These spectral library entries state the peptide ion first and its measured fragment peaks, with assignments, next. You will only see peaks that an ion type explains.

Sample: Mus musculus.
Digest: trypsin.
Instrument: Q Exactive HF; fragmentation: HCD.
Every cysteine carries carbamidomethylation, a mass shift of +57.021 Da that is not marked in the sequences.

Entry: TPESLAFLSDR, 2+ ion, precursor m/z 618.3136
175.118:100 = y(1); 908.480:96 = y(8); 708.365:89 = y(6);
199.107:75 = b(2); 120.081:67 = F immonium; 1037.523:66 = y(9);
171.112:50 = a(2); 637.328:49 = y(5); 821.452:35 = y(7);
314.133:28 = internal-PES; 490.260:28 = y(4); 397.169:18 = b(4)-H2O;
360.151:15 = y(3)-NH3; 1019.513:14 = y(9)-H2O; 377.174:14 = y(3);
415.180:13 = b(4); 328.150:13 = b(3); 158.092:12 = y(1)-NH3;
567.789:11 = y(10)²⁺; 310.138:7 = b(3)-H2O; 296.124:7 = internal-PES-H2O;
181.096:6 = b(2)-H2O
Estimated confidence: 0.99

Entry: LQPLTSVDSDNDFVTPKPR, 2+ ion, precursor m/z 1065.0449
242.149:100 = b(2); 944.477:97 = y(17)²⁺; 1390.660:88 = y(12);
183.149:87 = internal-PL-CO; 1275.633:86 = y(11); 312.190:80 = internal-PLT;
598.363:74 = y(5); 1576.754:73 = y(14); 1887.934:72 = y(17);
497.314:45 = y(4); 211.143:43 = internal-PL; 175.118:39 = y(1);
272.171:39 = y(2); 1677.799:36 = y(15); 1489.716:34 = y(13);
844.506:33 = y(7); 294.179:31 = internal-PLT-H2O; 1073.570:27 = y(9);
1188.611:25 = y(10); 613.315:24 = internal-PLTSVD; 201.124:20 = internal-VT
Estimated confidence: 0.99

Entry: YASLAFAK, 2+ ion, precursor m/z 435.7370
136.075:100 = Y immonium; 120.081:43 = F immonium; 129.102:34 = y(1)-H2O;
207.112:25 = a(2); 272.159:12 = internal-ASL; 147.112:12 = y(1);
218.149:11 = y(2); 365.218:10 = y(3); 636.373:10 = y(6);
418.247:8 = y(4)-H2O; 130.086:8 = y(1)-NH3; 201.123:8 = y(2)-NH3;
235.107:6 = b(2); 254.149:5 = internal-ASL-H2O; 200.139:3 = y(2)-H2O;
343.196:3 = internal-ASLA; 549.335:3 = y(5); 304.128:1 = b(3)-H2O;
290.150:1 = internal-AFA
Estimated confidence: 0.99